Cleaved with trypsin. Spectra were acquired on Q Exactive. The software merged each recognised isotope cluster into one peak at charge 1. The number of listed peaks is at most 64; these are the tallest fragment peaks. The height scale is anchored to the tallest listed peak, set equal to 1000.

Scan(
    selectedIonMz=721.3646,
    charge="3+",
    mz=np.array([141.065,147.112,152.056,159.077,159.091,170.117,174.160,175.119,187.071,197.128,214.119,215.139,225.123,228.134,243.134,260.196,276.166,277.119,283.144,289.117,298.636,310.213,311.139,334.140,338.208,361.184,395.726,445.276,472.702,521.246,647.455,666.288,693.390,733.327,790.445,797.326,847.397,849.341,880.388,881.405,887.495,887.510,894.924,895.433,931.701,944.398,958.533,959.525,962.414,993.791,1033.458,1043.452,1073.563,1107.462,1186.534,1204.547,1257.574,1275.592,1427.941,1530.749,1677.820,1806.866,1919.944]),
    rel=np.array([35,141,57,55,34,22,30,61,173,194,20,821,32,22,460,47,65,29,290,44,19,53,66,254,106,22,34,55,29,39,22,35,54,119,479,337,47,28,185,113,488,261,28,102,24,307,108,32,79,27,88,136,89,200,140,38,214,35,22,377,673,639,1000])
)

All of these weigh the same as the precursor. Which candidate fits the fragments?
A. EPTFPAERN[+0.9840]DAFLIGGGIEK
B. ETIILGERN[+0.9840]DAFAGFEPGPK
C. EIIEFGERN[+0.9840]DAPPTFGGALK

The answer is C, EIIEFGERN[+0.9840]DAPPTFGGALK.

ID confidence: strong
Peak identities:
- 147.112: y1
- 260.196: y2
- 445.276: y5
- 693.390: y7
- 790.445: y8
- 395.726: y8++
- 887.495: y9
- 958.533: y10
- 1073.563: y11
- 1530.749: y15
- 1677.820: y16
- 1806.866: y17
- 1919.944: y18
- 243.134: b2
- 1204.547: b10
- 1275.592: b11
- 894.924: y17-H2O++
- 225.123: b2-H2O
- 338.208: b3-H2O
- 1186.534: b10-H2O
- 1257.574: b11-H2O
- 215.139: a2
- 159.077: internal GE-CO
- 187.071: internal GE
- 277.119: internal EF
- 334.140: internal EFG